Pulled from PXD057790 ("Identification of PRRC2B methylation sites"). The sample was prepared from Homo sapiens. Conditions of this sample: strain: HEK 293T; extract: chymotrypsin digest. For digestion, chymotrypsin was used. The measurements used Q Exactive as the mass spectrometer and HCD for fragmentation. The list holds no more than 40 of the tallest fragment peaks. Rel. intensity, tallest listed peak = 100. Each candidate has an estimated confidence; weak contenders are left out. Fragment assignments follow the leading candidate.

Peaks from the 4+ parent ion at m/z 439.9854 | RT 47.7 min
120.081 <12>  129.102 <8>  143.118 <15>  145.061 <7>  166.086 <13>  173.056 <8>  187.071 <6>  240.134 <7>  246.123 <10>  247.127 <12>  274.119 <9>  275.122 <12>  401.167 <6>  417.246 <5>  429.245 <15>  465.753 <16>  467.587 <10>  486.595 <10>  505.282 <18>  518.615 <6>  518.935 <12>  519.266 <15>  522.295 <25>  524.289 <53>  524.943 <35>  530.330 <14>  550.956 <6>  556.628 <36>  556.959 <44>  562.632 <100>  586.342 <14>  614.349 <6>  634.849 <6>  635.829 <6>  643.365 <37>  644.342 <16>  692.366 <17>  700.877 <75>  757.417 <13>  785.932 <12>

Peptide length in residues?
The peptide is 15 residues long.

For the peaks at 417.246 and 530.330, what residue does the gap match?
The observed gap, 113.084, agrees with the residue mass of leucine or isoleucine (L/I), 113.084.

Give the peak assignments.
- 417.246: y(3)+
- 530.330: y(4)+
- 465.753: y(7)++
- 522.295: y(8)++
- 586.342: y(9)++
- 643.365: y(10)++
- 429.245: y(10)+++
- 700.877: y(11)++
- 467.587: y(11)+++
- 757.417: y(12)++
- 505.282: y(12)+++
- 785.932: y(13)++
- 524.289: y(13)+++
- 562.632: y(14)+++
- 187.071: b(2)+
- 634.849: y(10)-NH3++
- 692.366: y(11)-NH3++
- 145.061: int N[+0.9840]G-CO
- 173.056: int N[+0.9840]G
- 401.167: int N[+0.9840]GLD

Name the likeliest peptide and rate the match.
AN[+0.9840]GLDNKLREDLERL
Reliability: 98%
Other possibilities: none

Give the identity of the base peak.
That's y(14)+++ at m/z 562.632, in other words the last 14 residues (NGLDNKLREDLERL), charge 3+.

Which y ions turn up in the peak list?
y3, y4, y7, y8, y9, y10, y11, y12, y13 and y14.

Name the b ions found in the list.
b2.